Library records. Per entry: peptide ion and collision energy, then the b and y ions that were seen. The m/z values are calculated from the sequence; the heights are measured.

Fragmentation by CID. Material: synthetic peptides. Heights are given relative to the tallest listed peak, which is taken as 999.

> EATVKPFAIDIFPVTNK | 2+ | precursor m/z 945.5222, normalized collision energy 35
302.135 40 b3
362.203 50 y3
401.203 70 b4
422.732 20 b8++
461.272 30 y4
467.256 20 y8++
479.274 10 b9++
523.798 20 y9++
529.298 20 b5
536.787 40 b10++
558.325 350 y5
559.316 100 y10++
593.329 20 b11++
626.351 40 b6
632.850 30 y11++
666.864 20 b12++
681.377 70 y12++
705.393 210 y6
715.390 50 b13++
745.424 190 y13++
764.924 70 b14++
773.419 80 b7
794.958 40 y14++
815.448 70 b15++
818.477 220 y7
844.456 50 b8
845.482 110 y15++
872.469 80 b16++
881.001 80 y16++
933.504 170 y8
957.540 100 b9
1046.588 80 y9
1072.567 130 b10
1117.625 100 y10
1185.651 110 b11
1264.694 50 y11
1332.720 210 b12
1361.746 999 y12
1429.773 20 b13
1489.841 90 y13
1528.841 70 b14
1629.889 40 b15
1689.957 10 y15
1743.932 40 b16

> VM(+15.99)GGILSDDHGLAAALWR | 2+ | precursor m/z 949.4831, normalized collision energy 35
361.198 154 y2
474.238 307 b5
545.319 307 y4
587.322 154 b6
616.357 384 y5
656.326 77 y12++
687.394 538 y6
712.868 154 y13++
769.410 77 y14++
789.381 154 b8
797.920 154 y15++
800.478 154 y7
826.431 768 y16++
857.499 692 y8
899.949 461 y17++
904.408 230 b9
994.558 692 y9
1041.467 230 b10
1109.585 538 y10
1211.573 230 b12
1224.612 384 y11
1282.610 230 b13
1311.644 999 y12
1353.647 154 b14
1424.684 692 b15
1537.768 154 b16
1651.855 77 y16
1723.847 154 b17

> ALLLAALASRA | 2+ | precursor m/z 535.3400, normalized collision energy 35
246.156 20 y2
333.188 30 y3
404.225 20 y4
482.334 999 b5
490.816 420 b10++
517.309 30 y5
553.371 10 b6
588.346 10 y6
666.455 30 b7
737.492 70 b8
824.524 30 b9

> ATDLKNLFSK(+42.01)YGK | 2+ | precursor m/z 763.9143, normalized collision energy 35
288.119 100 b3
367.198 130 y3
401.203 100 b4
452.250 40 b8++
495.766 30 b9++
499.769 10 y8++
529.298 50 b5
537.303 130 y4
563.816 130 y9++
580.819 40 b10++
620.358 519 y10++
624.335 300 y5
643.341 90 b6
662.351 30 b11++
677.872 250 y11++
690.862 20 b12++
728.396 90 y12++
756.425 120 b7
771.404 260 y6
884.488 270 y7
903.493 130 b8
990.525 60 b9
998.531 999 y8
1126.625 300 y9
1160.631 110 b10
1239.710 30 y10
1323.694 100 b11
1354.737 30 y11
1380.716 80 b12

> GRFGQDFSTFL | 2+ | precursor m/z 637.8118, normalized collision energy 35
214.130 24 b2
273.643 12 b5++
279.170 337 y2
361.198 24 b3
380.218 60 y3
404.690 12 b7++
418.220 12 b4
448.206 24 b8++
467.250 108 y4
498.730 72 b9++
546.278 289 b5
572.265 999 b10++
614.318 108 y5
661.305 156 b6
729.345 24 y6
808.374 373 b7
895.406 229 b8
996.453 590 b9
1061.494 60 y9
1143.522 72 b10

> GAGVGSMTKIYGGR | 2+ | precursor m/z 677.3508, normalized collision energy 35
232.140 20 y2
285.156 50 b4
289.162 100 y3
342.177 30 b5
397.730 30 y7++
429.209 20 b6
451.742 30 b10++
452.225 480 y4
463.250 40 y8++
506.766 130 y9++
533.273 20 b11++
535.277 539 y10++
560.250 50 b7
561.784 220 b12++
565.309 480 y5
584.811 420 y11++
590.295 40 b13++
613.322 999 y12++
648.840 240 y13++
661.297 140 b8
693.404 310 y6
789.392 70 b9
794.452 619 y7
902.476 270 b10
925.492 320 y8
1012.524 320 y9
1065.540 110 b11
1069.546 919 y10
1122.561 40 b12
1168.614 20 y11
1179.583 80 b13
1225.636 20 y12

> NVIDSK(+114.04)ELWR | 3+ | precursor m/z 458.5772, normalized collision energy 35
175.119 10 y1
214.119 110 b2
327.203 20 b3
361.198 50 y2
423.235 10 y5++
442.230 20 b4
466.751 30 y6++
474.282 40 y3
524.265 100 y7++
580.807 999 y8++
600.306 10 b9++
603.325 40 y4
630.341 40 y9++

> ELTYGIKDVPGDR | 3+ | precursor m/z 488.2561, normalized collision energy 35
175.119 20 y1
222.614 420 y4++
347.167 90 y3
393.709 100 y7++
444.220 999 y4
450.251 20 y8++
460.740 40 b8++
478.762 70 y9++
510.274 60 b9++
543.289 10 y5
560.293 60 y10++
610.817 90 y11++
658.315 30 y6

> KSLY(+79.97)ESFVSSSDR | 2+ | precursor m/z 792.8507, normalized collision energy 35
290.146 30 y2
329.218 30 b3
377.178 70 y3
399.193 10 y7++
442.709 20 y8++
464.210 240 y4
551.242 999 y5
572.248 70 b4
604.765 20 b10++
628.745 30 y10++
648.281 20 b11++
650.310 519 y6
685.287 70 y11++
701.291 150 b5
728.803 170 y12++
797.379 50 y7
884.411 500 y8
935.391 210 b7
1013.453 320 y9
1034.459 529 b8
1121.491 110 b9
1208.523 50 b10
1256.483 310 y10
1295.556 10 b11
1369.567 350 y11
1410.583 190 b12
1456.599 549 y12

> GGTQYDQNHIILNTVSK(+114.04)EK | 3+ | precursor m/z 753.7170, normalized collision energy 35
276.155 40 y2
303.166 10 y4++
344.156 20 b4
352.701 10 y5++
403.224 20 y6++
460.246 70 y7++
501.207 40 b9++
507.220 120 b5
516.788 100 y8++
518.293 130 y3
557.749 60 b10++
573.330 80 y9++
605.325 999 y4
614.291 250 b11++
622.247 70 b6
629.872 70 y10++
670.833 210 b12++
698.401 150 y11++
704.394 599 y5
727.855 160 b13++
778.379 180 b14++
805.441 240 y6
819.452 370 y13++
827.913 180 b15++
864.348 40 b8
871.429 60 b16++
876.966 380 y14++
919.484 350 y7
958.497 579 y15++
992.498 120 b17++
1001.407 60 b9
1022.527 240 y16++
1032.568 330 y8
1057.019 80 b18++
1073.050 50 y17++
1114.491 70 b10
1145.652 90 y9
1227.575 60 b11
1258.737 20 y10
1340.659 30 b12

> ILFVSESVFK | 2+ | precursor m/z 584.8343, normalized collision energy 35
227.175 240 b2
294.181 40 y2
374.244 130 b3
393.250 20 y3
471.750 150 y8++
473.312 100 b4
480.282 50 y4
528.292 20 y9++
560.344 30 b5
609.324 80 y5
689.387 20 b6
696.356 360 y6
795.425 270 y7
875.487 20 b8
942.493 999 y8
1022.556 20 b9
1055.577 30 y9

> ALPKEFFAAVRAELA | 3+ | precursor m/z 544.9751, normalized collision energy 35
185.128 20 b2
203.139 70 y2
365.216 20 y7++
400.735 30 y8++
403.219 40 y4
417.231 30 b7++
452.750 100 b8++
474.269 50 y9++
488.269 130 b9++
559.320 40 y5
615.853 60 b11++
651.372 60 b12++
658.388 60 y6
715.893 559 b13++
724.898 240 y13++
729.425 60 y7
772.435 999 b14++
800.462 20 y8
833.456 30 b7
904.493 30 b8
975.530 20 b9